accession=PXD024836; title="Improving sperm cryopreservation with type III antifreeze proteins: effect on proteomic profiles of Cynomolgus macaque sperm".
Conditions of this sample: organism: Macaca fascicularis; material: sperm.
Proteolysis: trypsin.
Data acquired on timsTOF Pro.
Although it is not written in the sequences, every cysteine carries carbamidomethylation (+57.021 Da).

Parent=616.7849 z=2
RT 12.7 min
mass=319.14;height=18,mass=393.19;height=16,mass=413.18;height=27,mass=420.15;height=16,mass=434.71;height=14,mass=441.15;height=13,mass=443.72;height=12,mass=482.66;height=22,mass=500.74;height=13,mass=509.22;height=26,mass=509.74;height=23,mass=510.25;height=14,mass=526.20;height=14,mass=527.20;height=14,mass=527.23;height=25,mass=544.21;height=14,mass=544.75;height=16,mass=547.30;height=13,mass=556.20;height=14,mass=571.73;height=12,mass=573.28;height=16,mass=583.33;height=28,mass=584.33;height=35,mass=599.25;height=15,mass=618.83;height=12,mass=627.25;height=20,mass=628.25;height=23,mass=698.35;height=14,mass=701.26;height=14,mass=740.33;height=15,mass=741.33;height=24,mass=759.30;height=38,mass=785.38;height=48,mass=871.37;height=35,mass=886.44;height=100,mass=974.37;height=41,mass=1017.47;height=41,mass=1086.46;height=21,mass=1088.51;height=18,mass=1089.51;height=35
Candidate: SGAMTSDHWIK (99%)
PTMs: none
Precursor error: -8.4 ppm
Bonds covered: 7 of 10
Precursor neutral mass: 1231.555 Da
Fragment ions:
| m/z | ion |
|---|---|
| 393.19 | y_6++ |
| 434.71 | y_7-H2O++ |
| 443.72 | y_7++ |
| 526.20 | internal SDHW |
| 544.75 | y_9++ |
| 583.33 | y_4+ |
| 698.35 | y_5+ |
| 785.38 | y_6+ |
| 886.44 | y_7+ |
| 1017.47 | y_8+ |
| 1086.46 | b_10+ |
| 1088.51 | y_9+ |